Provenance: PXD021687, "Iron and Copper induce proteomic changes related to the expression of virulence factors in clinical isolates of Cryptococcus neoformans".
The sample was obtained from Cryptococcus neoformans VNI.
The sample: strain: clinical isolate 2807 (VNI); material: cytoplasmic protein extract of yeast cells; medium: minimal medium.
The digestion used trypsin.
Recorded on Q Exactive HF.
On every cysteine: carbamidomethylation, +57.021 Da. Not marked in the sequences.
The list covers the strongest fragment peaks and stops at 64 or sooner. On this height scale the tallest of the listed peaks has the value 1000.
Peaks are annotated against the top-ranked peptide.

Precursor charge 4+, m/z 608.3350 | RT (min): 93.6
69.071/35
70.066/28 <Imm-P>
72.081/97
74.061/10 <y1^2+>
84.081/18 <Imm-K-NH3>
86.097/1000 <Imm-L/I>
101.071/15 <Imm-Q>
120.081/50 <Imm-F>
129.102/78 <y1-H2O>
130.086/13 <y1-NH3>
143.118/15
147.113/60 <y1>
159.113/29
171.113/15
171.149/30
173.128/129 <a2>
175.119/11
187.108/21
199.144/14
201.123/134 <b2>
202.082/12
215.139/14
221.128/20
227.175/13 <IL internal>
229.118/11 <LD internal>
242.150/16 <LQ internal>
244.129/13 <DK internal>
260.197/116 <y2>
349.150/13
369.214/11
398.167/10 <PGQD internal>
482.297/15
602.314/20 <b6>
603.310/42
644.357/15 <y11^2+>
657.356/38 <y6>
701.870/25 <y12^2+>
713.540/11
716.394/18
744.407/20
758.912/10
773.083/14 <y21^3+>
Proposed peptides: {"ISGTDKISILDLQNFKPGQDIK": "highly likely"}
PTMs: none | Molecular formula: C108H180N28O35 | Calculated mass: 2429.3166 Da | Intensity explained: 80% | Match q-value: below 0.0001 | Taxon: Cryptococcus neoformans | Precursor neutral mass: 2429.311 Da